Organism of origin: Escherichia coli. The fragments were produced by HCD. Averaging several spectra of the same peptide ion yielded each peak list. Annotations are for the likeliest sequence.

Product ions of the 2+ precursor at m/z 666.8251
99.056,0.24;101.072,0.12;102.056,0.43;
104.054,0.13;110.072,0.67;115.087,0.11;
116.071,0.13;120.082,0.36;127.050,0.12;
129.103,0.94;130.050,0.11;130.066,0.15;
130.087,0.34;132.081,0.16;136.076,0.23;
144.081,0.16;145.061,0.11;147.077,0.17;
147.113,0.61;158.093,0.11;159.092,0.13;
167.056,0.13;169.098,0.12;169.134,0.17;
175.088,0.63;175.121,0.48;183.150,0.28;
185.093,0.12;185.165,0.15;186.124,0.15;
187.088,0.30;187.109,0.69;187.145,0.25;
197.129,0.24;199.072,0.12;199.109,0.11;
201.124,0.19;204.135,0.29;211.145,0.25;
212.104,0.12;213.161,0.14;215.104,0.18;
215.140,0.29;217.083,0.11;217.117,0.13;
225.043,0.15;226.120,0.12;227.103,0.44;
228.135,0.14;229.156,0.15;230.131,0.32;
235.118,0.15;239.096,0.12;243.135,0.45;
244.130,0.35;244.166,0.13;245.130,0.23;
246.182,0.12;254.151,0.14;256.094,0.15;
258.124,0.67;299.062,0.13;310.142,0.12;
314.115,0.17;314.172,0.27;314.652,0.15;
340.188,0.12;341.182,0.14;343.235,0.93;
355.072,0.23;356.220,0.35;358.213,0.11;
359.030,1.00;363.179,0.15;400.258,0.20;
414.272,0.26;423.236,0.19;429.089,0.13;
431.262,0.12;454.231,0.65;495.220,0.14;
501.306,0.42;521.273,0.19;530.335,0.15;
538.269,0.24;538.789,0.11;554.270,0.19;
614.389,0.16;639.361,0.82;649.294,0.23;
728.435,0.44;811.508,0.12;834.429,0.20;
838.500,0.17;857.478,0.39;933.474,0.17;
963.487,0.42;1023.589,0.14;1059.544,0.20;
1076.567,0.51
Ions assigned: y1 147.113; y2 246.182; y3 343.235; y4 414.272; y5 501.306; y6 614.389; y7 728.435; y8 857.478; y9 1059.544; b2 145.061; y1-H2O 129.103; y1-NH3 130.087; y2-NH3 229.156; y9-H2O²⁺ 521.273; b2-H2O 127.050; b3-H2O 256.094; imm. E 102.056; imm. W 159.092
Candidates, best first:
- GSEW[+15.9949]ENLSAPVK - 99%
PTMs: oxidation on W4
Molecular formula: C58H89N15O21
Calculated monoisotopic mass: 1331.6357 Da
Bonds covered: 10 of 11